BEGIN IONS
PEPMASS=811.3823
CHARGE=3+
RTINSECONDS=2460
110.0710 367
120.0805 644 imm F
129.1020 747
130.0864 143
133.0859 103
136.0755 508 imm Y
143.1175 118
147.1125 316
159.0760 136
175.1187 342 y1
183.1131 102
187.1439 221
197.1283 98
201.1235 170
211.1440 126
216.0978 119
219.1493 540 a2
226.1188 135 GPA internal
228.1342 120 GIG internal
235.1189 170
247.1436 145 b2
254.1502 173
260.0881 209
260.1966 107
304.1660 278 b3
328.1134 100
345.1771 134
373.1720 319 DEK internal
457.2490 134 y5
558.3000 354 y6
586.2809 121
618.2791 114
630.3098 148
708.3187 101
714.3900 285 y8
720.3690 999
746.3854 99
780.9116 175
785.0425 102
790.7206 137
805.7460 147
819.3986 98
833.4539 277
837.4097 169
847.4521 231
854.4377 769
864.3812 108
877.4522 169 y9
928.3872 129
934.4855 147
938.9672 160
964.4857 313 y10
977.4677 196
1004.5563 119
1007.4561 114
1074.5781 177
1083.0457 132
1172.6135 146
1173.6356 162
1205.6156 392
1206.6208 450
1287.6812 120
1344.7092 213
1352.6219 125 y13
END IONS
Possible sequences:
  FVGIGSM[Oxidation]DEKDC[Carbamidomethyl]ISYGVTGPAGR (80%)
  FVGIGSM[Oxidation]NEKDC[Carbamidomethyl]ISYGVTGPAGR via the M+1 peak (5%)

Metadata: Organism: Prevotella intermedia ATCC 25611 = DSM 20706. Proteolysis: trypsin. Acquisition was done on Orbitrap Fusion Lumos.